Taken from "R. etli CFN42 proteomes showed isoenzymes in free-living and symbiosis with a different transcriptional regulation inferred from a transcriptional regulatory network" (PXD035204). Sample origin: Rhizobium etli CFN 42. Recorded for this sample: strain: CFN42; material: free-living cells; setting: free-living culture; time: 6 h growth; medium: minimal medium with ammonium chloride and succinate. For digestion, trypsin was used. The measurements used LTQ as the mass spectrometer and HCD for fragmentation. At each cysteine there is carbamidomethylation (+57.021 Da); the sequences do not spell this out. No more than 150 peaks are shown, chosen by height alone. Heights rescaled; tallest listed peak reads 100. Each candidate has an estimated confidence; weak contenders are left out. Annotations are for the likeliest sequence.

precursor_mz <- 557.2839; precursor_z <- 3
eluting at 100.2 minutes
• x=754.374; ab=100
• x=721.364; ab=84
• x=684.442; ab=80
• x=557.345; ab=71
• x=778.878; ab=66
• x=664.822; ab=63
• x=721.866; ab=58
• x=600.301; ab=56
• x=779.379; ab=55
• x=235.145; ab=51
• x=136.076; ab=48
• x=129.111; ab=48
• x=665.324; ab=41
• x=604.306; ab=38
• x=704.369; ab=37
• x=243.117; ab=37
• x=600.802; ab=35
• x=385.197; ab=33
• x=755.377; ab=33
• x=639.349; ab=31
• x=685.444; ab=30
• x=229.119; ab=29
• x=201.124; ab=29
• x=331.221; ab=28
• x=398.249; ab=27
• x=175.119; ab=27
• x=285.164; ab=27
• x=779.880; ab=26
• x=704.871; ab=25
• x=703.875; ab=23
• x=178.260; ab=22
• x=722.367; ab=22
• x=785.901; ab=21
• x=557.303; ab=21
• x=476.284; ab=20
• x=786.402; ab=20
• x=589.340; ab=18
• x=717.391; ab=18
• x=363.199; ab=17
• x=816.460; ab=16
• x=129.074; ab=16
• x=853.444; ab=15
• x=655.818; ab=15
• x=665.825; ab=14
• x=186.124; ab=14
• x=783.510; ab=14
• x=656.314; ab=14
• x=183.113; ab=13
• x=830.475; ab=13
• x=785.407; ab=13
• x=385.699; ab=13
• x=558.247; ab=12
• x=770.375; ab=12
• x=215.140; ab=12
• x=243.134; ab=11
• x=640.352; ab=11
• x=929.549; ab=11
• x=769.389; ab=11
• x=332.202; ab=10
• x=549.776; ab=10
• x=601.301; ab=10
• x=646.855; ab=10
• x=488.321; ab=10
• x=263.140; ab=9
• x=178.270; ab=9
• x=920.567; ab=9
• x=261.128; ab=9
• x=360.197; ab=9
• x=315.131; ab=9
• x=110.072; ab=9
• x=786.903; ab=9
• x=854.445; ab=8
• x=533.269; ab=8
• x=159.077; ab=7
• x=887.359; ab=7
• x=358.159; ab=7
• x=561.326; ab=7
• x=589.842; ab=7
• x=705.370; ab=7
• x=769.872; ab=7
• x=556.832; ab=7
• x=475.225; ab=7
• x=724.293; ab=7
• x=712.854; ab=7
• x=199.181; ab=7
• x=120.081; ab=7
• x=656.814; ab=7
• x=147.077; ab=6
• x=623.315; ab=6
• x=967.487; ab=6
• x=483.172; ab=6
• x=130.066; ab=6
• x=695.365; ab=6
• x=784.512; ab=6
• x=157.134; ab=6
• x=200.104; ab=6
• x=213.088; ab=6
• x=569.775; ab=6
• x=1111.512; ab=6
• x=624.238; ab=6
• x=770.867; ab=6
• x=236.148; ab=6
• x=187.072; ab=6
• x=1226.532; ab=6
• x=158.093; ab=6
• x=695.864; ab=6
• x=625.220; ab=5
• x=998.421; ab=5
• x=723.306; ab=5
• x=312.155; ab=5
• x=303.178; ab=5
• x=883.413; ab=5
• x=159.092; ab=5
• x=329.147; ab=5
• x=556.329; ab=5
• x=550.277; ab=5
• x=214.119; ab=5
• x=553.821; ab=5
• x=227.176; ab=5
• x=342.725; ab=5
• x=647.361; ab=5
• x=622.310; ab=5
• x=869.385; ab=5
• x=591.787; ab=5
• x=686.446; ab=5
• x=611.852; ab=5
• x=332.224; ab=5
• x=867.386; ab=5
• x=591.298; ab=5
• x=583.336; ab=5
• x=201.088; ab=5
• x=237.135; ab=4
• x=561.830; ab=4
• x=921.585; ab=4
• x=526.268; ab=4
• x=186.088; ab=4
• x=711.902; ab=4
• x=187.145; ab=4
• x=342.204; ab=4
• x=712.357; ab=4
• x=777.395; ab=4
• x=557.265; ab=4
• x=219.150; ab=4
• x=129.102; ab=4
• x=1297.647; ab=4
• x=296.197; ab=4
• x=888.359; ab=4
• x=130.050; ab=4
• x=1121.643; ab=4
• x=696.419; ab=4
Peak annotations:
175.12 y1
331.22 y2
769.39 y5
385.20 y5^2+
549.78 y8^2+
600.30 y9^2+
664.82 y10^2+
721.36 y11^2+
778.88 y12^2+
229.12 b2
342.20 b3
158.09 y1-17
867.39 y6-17
591.30 y9-18^2+
591.79 y9-17^2+
655.82 y10-18^2+
712.36 y11-18^2+
712.85 y11-17^2+
769.87 y12-18^2+
201.12 a2
358.16 int(DIE)
110.07 immonium H
159.09 immonium W
332.22 y2 13C
385.70 y5^2+ 13C
550.28 y8^2+ 13C
600.80 y9^2+ 13C
601.30 y9^2+ 13C2
656.31 y10-18^2+ 13C
656.81 y10-18^2+ 13C2
665.32 y10^2+ 13C
665.83 y10^2+ 13C2
721.87 y11^2+ 13C
722.37 y11^2+ 13C2
770.38 y12-18^2+ 13C
779.38 y12^2+ 13C
779.88 y12^2+ 13C2
Putative peptide: LDIETTIDWHDRR
Estimated confidence: 99%
Mods: none
Chemical formula: C72H112N22O24
Error: +4.7 ppm
Matched intensity: 36%
Bond coverage: 8 of 12
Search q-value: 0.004
Protein: Alpha-mannosidase protein (RHE_PF00487, Q2JYF9)
Organism: Rhizobium etli
Neutral mass: 1668.830 Da
Order taken from the database: T6-D8, W9-D11